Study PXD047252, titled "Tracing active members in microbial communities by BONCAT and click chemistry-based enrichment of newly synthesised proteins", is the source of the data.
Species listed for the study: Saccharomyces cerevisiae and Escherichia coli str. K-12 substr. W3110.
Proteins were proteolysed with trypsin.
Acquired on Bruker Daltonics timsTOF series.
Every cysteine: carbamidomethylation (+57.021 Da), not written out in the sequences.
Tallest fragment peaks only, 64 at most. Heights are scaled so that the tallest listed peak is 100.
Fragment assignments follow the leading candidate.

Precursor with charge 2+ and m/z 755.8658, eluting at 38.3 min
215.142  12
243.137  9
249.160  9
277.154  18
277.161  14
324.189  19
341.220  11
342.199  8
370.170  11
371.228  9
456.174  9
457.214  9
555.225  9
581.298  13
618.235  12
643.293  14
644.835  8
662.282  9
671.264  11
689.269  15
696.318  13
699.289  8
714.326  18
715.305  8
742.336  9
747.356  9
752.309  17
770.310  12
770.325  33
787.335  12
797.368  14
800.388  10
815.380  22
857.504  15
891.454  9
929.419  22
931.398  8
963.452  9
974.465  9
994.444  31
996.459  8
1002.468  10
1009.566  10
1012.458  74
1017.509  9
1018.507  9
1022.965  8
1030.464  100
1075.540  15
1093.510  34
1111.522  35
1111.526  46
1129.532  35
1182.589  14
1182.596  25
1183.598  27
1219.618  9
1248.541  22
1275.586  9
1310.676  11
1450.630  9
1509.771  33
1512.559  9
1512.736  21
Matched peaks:
- 243.137: b2 +EL
- 342.199: b3 +V
- 643.293: b6 +ADD
- 714.326: b7 +A
- 815.380: b8 +T
- 929.419: b9 +N
- 1030.464: b10 +T
- 1129.532: b11 +V
- 324.189: b3-H2O
- 696.318: b7-H2O
- 797.368: b8-H2O
- 1012.458: b10-H2O
- 1111.526: b11-H2O
- 1275.586: b12-NH3
- 215.142: a2
- 1002.468: a10
- 747.356: parent-NH3(2+)
Ranked matches: {"ELVADDATNTVYIS": "99%"}
Molecular formula: C65H103N15O26 | Calculated monoisotopic mass: 1509.7199 Da | Precursor mass error: -1.9 ppm | Explained intensity: 39% | Protein: Uncharacterized protein YncE (yncE, Q8X9X2) | Species: Escherichia coli | Precursor neutral mass: 1509.717 Da | Order not shown by the fragments: E1-L2, A4-D6, Y12-S14